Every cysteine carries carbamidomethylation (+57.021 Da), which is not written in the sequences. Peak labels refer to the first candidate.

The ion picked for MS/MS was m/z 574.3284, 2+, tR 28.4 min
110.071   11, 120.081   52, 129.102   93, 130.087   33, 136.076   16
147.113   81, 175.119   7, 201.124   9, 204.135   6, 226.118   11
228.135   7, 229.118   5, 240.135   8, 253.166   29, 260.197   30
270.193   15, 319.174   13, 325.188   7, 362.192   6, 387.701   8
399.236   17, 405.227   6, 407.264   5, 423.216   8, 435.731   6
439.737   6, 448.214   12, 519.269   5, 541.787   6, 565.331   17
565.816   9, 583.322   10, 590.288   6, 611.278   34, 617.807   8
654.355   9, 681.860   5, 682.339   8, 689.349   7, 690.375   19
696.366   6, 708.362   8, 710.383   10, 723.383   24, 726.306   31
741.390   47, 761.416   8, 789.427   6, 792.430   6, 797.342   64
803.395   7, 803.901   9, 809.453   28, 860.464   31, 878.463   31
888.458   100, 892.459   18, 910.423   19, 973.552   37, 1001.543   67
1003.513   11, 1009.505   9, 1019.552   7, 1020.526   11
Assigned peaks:
147.113	y(1)
260.197	y(2)
407.264	y(3)
565.331	y(5)
878.463	y(8)
439.737	y(8)++
270.193	b(2)
583.322	b(5)
654.355	b(6)
741.390	b(7)
888.458	b(8)
1001.543	b(9)
129.102	y(1)-H2O
130.087	y(1)-NH3
253.166	b(2)-NH3
723.383	b(7)-H2O
362.192	b(7)-H2O++
435.731	b(8)-H2O++
860.464	a(8)
973.552	a(9)
565.816	p-NH3++
120.081	imm(F)
Top hit: LRPSEASFLK
Reliability: confident, 99%
Error: +2.2 ppm | Share of listed intensity explained: 59% | Cleavages seen: 6 of 9 | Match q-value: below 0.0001 | From protein: Utrophin (Utrn, E9Q6R7) | Residues: 2046-2055 | Stretches of unproven order: L1-R2, P3-E5

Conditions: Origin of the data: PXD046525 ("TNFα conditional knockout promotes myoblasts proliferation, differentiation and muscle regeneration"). The biological source of the sample is Mus musculus. Recorded for this sample: material: primary myoblasts; genotype: floxed control (Tnf flox); time: 2 days differentiation; extract: nuclear protein fraction. Proteins were subjected to digestion with trypsin. Spectra were acquired by HCD fragmentation; the instrument was Orbitrap Exploris 480.